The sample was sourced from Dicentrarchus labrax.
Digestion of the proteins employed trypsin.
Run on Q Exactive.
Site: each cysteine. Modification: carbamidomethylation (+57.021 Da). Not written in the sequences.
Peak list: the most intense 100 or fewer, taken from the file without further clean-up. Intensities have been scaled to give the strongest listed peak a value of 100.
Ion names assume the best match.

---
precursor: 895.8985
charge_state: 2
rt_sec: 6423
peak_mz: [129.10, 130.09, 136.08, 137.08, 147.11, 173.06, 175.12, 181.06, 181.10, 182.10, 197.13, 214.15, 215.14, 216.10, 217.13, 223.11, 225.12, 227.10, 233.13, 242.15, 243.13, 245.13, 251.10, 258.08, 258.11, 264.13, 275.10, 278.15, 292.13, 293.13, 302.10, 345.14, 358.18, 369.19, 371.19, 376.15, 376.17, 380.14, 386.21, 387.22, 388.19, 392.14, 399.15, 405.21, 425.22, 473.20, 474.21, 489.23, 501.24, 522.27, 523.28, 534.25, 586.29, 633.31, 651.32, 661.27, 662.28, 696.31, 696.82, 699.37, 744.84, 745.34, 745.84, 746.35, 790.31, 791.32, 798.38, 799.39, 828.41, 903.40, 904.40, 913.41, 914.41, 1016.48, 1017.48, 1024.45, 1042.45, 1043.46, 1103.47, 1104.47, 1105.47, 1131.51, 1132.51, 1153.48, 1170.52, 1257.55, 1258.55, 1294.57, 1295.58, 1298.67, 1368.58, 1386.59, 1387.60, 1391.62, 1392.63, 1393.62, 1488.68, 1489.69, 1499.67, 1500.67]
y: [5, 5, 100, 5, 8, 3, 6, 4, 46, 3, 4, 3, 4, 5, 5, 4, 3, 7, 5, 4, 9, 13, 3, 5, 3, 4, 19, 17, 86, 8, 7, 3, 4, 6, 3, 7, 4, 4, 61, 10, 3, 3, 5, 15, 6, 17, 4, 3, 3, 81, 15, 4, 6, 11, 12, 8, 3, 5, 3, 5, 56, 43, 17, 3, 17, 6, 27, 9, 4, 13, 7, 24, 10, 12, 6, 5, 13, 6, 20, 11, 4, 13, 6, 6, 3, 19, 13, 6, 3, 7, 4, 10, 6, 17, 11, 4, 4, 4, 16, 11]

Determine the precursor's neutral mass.
The value is 1789.782 Da, the product of (m/z − 1.00728) and 2.

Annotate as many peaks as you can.
y1 +K (147.11), y2 +M (278.15), y3 +F (425.22), y4 +P (522.27), y5 +E (651.32), y6 +F (798.38), y7 +N(deam) (913.41), y8 +E (1042.45), y9 +Q (1170.52), y10 +S (1257.55), y11 +E (1386.59), y12 +L (1499.67), b2 +YQ (292.13), b3 +L (405.21), b4 +E (534.25), y1-H2O (129.10), y1-NH3 (130.09), y5-H2O (633.31), y8-H2O (1024.45), y9-NH3 (1153.48), y11-H2O (1368.58), b2-NH3 (275.10), b3-NH3 (388.19), a2 (264.13), int. QL-CO (214.15), int. LE-CO (215.14), int. SQ (216.10), int. PF-CO (217.13), int. LE-H2O (225.12), int. EP (227.10), int. QL (242.15), int. LE (243.13), int. PF (245.13), int. QE (258.11), int. ESQ (345.14), int. QLE (371.19), int. PFM (376.17), int. EN(deam)F (392.14), immonium Y (136.08), immonium Y iso1 (137.08), b2 iso1 (293.13), y4 iso1 (523.28), y6 iso1 (799.39), y7 iso1 (914.41), y8 iso1 (1043.46), y10 iso1 (1258.55), y11 iso1 (1387.60), y12 iso1 (1500.67)

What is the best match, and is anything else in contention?
YQLESQEN(deam)FEPFMK (confidence 99%)

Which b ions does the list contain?
b2, b3 and b4.

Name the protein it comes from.
Fatty acid-binding protein, liver-type (LOC127375274, A0A8C4E6M4), residues 7 to 20; the same sequence is also encoded elsewhere (other genes: 1).